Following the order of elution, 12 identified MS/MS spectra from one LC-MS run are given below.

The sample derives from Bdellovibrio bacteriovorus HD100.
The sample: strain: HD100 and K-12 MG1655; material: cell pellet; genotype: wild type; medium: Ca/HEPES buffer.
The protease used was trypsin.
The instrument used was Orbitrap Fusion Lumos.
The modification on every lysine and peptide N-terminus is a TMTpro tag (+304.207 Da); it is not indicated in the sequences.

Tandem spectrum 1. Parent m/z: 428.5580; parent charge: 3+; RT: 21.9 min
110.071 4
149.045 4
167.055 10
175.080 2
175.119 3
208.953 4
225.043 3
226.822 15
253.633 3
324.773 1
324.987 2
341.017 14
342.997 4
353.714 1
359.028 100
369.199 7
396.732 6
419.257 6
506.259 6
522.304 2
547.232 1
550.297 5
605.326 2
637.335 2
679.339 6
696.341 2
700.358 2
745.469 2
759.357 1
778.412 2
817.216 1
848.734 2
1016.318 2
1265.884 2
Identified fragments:
175.119	y1 +R
369.199	y3 +GH
506.259	y4 +H
253.633	y4 2+
605.326	y5 +V
419.257	b1 +N
550.297	b2 +M
679.339	b3 +E
778.412	b4 +V
522.304	a2
110.071	immonium H
Peptide candidates:
1. NMEVHGHR | 99%
Matched intensity: 20%

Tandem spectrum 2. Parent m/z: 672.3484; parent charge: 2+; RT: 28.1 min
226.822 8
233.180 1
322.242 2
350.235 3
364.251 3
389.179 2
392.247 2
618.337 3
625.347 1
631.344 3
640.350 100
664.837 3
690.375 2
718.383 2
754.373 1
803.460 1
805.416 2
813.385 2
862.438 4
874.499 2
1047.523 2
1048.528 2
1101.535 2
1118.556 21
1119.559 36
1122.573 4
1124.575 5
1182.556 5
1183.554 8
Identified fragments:
718.383	y7
805.416	y8 +S
392.247	b1 +S
754.373	b4 +M[Oxidation]SQ
389.179	y4-NH3
690.375	b4-CH4SO
803.460	b5-CH4SO
874.499	b6-CH4SO
364.251	a1
640.350	p-CH4SO 2+
Peptide candidates:
1. SM[Oxidation]SQLASGSR | 90%
Matched intensity: 51%

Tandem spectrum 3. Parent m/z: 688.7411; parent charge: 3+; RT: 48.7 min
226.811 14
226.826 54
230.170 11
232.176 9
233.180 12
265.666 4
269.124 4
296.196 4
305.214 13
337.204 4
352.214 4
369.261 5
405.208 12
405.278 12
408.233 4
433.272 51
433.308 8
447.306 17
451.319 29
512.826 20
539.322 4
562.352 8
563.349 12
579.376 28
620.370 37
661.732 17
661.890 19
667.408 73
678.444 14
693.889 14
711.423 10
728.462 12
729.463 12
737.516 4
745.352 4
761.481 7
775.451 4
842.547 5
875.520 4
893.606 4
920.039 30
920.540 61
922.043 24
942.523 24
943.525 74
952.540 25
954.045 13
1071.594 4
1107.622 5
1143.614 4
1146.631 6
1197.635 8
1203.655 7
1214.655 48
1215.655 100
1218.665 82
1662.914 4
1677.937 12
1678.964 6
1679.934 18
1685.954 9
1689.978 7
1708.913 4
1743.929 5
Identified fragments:
451.319	y1 +K
579.376	y2 +Q
678.444	y3 +V
737.516	b1 +K
369.261	b1 2+
893.606	b3 +GV
447.306	b3 2+
512.826	b4 2+ +M
563.349	b5 2+ +T
620.370	b6 2+ +N
693.889	b7 2+ +M[Oxidation]
433.308	y1-H2O
562.352	y2-NH3
761.481	y4-CH4SO
875.520	y5-CH4SO
667.408	p-CH4SO 3+
305.214	whole tag
Peptide candidates:
1. KGVMTNM[Oxidation]VQK | 99%
Matched intensity: 25%

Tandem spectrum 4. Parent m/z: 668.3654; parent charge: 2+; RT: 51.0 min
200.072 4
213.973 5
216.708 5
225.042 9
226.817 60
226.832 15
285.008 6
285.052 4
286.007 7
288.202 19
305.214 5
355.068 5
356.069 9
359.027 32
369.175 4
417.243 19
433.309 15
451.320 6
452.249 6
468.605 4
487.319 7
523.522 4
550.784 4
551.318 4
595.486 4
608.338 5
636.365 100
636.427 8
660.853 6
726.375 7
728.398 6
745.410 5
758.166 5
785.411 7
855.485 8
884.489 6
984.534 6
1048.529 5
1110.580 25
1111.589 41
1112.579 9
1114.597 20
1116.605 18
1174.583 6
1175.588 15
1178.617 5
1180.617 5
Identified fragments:
288.202	y2 +IR
417.243	y3 +E
728.398	y6 +PVD
785.411	y7 +G
884.489	y8 +V
452.249	b1 +M[Oxidation]
551.318	b2 +V
608.338	b3 +G
1048.529	b7
487.319	b2-CH4SO
855.485	b6-CH4SO
984.534	b7-CH4SO
636.365	p-CH4SO 2+
305.214	whole tag
Peptide candidates:
1. M[Oxidation]VGPVDEIR | 90%
Matched intensity: 35%

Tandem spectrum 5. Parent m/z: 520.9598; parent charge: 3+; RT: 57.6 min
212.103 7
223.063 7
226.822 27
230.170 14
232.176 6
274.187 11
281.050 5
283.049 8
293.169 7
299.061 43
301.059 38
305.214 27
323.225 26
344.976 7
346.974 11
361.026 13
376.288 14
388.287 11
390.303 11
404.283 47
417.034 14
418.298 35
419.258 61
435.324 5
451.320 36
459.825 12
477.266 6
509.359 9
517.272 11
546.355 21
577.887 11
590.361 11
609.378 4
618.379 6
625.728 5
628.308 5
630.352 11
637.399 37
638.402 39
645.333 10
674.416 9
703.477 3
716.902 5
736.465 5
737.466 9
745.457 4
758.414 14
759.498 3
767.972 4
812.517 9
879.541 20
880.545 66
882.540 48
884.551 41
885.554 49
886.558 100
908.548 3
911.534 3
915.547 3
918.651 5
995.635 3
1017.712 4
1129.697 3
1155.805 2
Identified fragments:
274.187	y2 +VR
517.272	y4 +NE
645.333	y5 +Q
758.414	y6 +L
418.298	b1 +I
546.355	b2 +Q
674.416	b3 +Q
628.308	y5-NH3
390.303	a1
305.214	whole tag
Peptide candidates:
1. IQQELQNEVR | 90%
Matched intensity: 14%

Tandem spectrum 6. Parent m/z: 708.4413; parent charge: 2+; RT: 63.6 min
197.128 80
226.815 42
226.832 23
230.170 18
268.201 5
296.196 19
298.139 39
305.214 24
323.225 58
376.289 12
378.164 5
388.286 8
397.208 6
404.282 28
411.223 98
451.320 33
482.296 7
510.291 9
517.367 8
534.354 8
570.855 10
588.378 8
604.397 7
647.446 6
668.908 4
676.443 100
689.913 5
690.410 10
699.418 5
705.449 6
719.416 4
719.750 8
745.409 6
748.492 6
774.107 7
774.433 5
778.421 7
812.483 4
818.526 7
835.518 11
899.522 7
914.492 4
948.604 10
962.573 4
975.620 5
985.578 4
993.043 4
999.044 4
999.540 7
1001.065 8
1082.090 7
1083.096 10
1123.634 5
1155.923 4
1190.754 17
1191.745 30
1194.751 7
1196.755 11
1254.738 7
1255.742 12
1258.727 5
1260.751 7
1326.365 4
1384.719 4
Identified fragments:
451.320	y1 +K
812.483	y4 +TLM[Oxidation]
899.522	y5 +S
404.282	b1 +V
517.367	b2 +I
604.397	b3 +S
705.449	b4 +T
818.526	b5 +L
534.354	y2-CH4SO
748.492	y4-CH4SO
835.518	y5-CH4SO
948.604	y6-CH4SO
376.289	a1
676.443	p-CH4SO 2+
305.214	whole tag
Peptide candidates:
1. VISTLM[Oxidation]K | 90%
Matched intensity: 29%

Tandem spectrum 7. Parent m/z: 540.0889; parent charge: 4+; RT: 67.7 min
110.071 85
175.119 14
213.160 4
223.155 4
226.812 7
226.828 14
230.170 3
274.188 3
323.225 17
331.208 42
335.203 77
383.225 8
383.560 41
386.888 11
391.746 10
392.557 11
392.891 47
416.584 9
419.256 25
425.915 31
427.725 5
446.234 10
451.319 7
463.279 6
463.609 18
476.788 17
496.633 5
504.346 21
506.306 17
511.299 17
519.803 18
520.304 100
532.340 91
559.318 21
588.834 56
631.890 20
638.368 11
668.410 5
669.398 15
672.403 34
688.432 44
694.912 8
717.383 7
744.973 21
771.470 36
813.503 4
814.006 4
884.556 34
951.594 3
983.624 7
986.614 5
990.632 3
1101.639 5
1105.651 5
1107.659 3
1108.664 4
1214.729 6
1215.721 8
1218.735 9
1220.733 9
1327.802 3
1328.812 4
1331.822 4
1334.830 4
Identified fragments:
175.119	y1 +R
274.188	y2 +V
631.890	y8 2+
688.432	y9 2+ +I
744.973	y10 2+ +I
813.503	y11 2+ +H
419.256	b2 +GG
532.340	b3 +I
669.398	b4 +H
335.203	b4 2+
391.746	b5 2+ +I
504.346	a3
110.071	immonium H
814.006	y11 2+ isotope
Peptide candidates:
1. GGIHIIDLQKTVVR | 99%
Matched intensity: 36%

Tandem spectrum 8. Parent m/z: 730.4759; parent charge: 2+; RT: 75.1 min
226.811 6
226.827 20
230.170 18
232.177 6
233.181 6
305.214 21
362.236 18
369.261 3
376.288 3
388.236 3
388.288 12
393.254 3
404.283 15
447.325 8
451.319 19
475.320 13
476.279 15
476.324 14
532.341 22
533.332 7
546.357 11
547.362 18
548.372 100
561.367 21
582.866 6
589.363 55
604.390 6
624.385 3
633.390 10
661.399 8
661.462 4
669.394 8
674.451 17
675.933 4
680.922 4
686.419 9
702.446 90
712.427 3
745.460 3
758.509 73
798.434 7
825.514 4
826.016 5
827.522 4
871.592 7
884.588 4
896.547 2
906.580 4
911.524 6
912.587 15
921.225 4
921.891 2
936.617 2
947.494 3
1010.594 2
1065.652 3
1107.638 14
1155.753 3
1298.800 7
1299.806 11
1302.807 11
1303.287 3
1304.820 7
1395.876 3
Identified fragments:
451.319	y1 +K
548.372	y2 +P
661.462	y3 +L
758.509	y4 +P
871.592	y5 +I
362.236	b1 +G
476.279	b2 +N
589.363	b3 +L
702.446	b4 +I
912.587	b6 +PL
561.367	a3
674.451	a4
884.588	a6
305.214	whole tag
Peptide candidates:
1. GNLIPLPK | 99%
Matched intensity: 56%

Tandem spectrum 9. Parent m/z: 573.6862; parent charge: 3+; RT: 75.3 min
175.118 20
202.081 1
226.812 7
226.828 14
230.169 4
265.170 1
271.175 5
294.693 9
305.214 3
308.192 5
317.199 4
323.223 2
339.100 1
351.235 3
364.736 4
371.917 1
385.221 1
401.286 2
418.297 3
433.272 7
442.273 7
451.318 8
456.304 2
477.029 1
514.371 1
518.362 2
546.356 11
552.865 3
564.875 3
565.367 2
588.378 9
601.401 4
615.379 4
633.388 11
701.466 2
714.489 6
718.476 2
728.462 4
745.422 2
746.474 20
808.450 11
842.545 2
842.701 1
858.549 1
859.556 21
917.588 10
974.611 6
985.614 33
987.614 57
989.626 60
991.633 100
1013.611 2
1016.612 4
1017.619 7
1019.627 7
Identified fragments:
451.318	y1 +K
588.378	y2 +H
294.693	y2 2+
701.466	y3 +L
351.235	y3 2+
456.304	y5 2+ +PI
418.297	b1 +L
546.356	b2 +Q
808.450	b4 +FD
518.362	a2
305.214	whole tag
Peptide candidates:
1. LQFDPILHK | 90%
Matched intensity: 12%

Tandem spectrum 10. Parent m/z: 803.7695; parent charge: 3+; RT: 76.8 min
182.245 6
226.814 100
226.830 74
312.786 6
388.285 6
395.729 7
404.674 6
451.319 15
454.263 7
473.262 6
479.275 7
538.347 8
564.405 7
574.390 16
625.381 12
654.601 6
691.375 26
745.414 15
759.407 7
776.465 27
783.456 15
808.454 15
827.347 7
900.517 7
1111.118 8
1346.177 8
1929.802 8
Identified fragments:
451.319	y1 +K
538.347	y2 +S
625.381	y3 +S
783.456	y5 +GT
574.390	b3 +GVI
808.454	b5 +SM[Oxidation]
Peptide candidates:
1. GVISM[Oxidation]VVSSANNFGTSSK | 90%
Matched intensity: 19%

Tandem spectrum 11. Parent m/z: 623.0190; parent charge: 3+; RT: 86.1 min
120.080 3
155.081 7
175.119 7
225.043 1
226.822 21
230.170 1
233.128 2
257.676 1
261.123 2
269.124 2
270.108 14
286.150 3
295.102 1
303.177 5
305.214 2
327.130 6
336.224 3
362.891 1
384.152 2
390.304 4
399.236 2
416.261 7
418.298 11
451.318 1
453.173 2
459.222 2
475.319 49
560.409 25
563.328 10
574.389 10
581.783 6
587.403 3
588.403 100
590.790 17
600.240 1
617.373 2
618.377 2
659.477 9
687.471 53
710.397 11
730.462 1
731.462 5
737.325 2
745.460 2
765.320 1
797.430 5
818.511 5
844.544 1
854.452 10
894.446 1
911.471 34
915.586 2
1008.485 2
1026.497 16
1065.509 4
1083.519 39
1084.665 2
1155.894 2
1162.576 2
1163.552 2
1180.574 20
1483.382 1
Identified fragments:
175.119	y1 +R
303.177	y2 +Q
416.261	y3 +L
563.328	y4 +F
710.397	y5 +F
797.430	y6 +S
854.452	y7 +G
911.471	y8 +G
1026.497	y9 +D
1083.519	y10 +G
1180.574	y11 +P
590.790	y11 2+
418.298	b1 +L
475.319	b2 +G
588.403	b3 +L
687.471	b4 +V
286.150	y2-NH3
399.236	y3-NH3
894.446	y8-NH3
1008.485	y9-H2O
1065.509	y10-H2O
1163.552	y11-NH3
581.783	y11-H2O 2+
390.304	a1
560.409	a3
659.477	a4
155.081	int(PG)
270.108	int(PGD)
327.130	int(PGDG)
384.152	int(PGDGG)
120.080	immonium F
305.214	whole tag
Peptide candidates:
1. LGLVPGDGGSFFLQR | 99%
Matched intensity: 85%

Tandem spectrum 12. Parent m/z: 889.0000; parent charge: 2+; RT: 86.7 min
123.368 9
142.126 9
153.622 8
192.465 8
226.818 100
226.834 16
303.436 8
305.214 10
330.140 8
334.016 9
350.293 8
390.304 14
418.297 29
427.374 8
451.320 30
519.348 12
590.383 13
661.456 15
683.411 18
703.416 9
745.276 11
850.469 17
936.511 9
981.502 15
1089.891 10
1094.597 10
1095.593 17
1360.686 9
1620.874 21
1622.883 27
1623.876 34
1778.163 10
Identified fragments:
451.320	y1 +K
683.411	y3 +TM
418.297	b1 +I
519.348	b2 +T
590.383	b3 +A
850.469	b5 +ME
981.502	b6 +M
1094.597	b7 +L
703.416	b4-H2O
390.304	a1
305.214	whole tag
Peptide candidates:
1. ITAMEMLTMK | 99%
Matched intensity: 34%